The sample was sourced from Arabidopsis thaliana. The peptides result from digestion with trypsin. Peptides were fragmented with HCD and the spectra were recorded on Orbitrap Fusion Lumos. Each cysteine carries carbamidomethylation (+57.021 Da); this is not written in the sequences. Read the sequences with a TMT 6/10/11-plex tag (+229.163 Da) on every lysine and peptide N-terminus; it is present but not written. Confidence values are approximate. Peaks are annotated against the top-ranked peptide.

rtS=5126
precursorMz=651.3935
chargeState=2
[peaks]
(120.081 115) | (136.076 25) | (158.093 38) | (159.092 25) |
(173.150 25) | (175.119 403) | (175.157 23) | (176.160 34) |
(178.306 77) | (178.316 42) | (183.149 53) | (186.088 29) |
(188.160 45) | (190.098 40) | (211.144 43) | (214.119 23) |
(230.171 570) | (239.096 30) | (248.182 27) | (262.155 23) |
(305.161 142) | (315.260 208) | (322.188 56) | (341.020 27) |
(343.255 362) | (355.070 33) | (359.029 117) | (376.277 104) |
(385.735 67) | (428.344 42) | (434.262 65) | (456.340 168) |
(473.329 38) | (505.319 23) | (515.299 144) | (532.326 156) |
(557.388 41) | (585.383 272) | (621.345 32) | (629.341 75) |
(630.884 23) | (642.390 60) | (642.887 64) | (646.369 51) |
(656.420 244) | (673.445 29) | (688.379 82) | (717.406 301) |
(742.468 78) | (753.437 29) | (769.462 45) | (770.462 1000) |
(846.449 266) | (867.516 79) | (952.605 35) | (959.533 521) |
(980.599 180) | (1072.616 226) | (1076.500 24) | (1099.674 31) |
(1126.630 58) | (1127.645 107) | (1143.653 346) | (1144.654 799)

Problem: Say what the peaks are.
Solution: 175.119 (y1 +R), 322.188 (y2 +F), 532.326 (y4 +PL), 646.369 (y5 +N), 717.406 (y6 +A), 846.449 (y7 +E), 959.533 (y8 +I), 343.255 (b1 +L), 456.340 (b2 +I), 585.383 (b3 +E), 656.420 (b4 +A), 770.462 (b5 +N), 867.516 (b6 +P), 980.599 (b7 +L), 158.093 (y1-NH3), 305.161 (y2-NH3), 515.299 (y4-NH3), 629.341 (y5-NH3), 753.437 (b5-NH3), 315.260 (a1), 428.344 (a2), 557.388 (a3), 742.468 (a5), 952.605 (a7), 642.390 (precursor-H2O++), 642.887 (precursor-NH3++), 183.149 (int. PL-CO), 186.088 (int. AN), 211.144 (int. PL), 120.081 (immonium F), 230.171 (cleaved tag)

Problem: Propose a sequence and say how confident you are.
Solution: LIEANPLFR
Conf.: 99%
Other contenders: none

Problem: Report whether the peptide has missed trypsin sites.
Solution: No, none.